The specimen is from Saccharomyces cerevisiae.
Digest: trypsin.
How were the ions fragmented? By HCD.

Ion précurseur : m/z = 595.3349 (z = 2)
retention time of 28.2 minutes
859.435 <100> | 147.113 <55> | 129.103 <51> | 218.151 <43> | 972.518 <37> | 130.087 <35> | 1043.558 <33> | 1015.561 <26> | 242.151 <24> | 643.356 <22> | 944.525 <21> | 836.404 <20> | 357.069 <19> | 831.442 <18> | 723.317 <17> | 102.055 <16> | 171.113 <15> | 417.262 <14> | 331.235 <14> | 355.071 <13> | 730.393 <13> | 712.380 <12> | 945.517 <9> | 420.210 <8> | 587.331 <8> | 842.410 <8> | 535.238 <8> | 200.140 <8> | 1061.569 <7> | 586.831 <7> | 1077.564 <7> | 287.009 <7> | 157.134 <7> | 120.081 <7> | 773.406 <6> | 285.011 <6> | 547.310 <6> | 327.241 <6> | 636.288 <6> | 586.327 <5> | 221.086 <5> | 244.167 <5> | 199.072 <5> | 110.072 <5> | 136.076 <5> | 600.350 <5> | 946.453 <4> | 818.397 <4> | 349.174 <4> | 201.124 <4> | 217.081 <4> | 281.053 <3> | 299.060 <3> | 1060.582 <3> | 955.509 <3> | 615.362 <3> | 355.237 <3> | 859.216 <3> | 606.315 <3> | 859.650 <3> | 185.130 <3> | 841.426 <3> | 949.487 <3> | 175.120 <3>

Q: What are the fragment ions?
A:
* 102.055 = E immonium
* 120.081 = F immonium
* 129.103 = y1-H2O
* 130.087 = y1-NH3
* 147.113 = y1
* 157.134 = internal LA-CO
* 185.130 = internal LA
* 199.072 = internal ES-H2O
* 200.140 = y2-H2O
* 201.124 = y2-NH3
* 217.081 = internal ES
* 218.151 = y2
* 331.235 = y3
* 417.262 = b3
* 547.310 = y5
* 586.327 = precursor-H2O++
* 586.831 = precursor-H2O++ iso1
* 587.331 = precursor-H2O++ iso2
* 615.362 = a5
* 643.356 = b5
* 712.380 = b6-H2O
* 730.393 = b6
* 773.406 = y7
* 831.442 = a7
* 841.426 = b7-H2O
* 842.410 = b7-NH3
* 859.435 = b7
* 944.525 = a8
* 972.518 = b8
* 1015.561 = a9
* 1043.558 = b9

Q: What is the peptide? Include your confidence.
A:
1. RFLPESELAK (0.99)

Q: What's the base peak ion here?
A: The peak at m/z 859.435 belongs to b7, i.e. the first 7 residues (RFLPESE), charge 1+.

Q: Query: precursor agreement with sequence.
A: Taking 595.3324 as the calculated m/z, the error equals +4.2 ppm.

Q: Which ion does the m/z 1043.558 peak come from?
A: Peak m/z 1043.558 -> b9: the first 9 residues (RFLPESELA), charge 1+.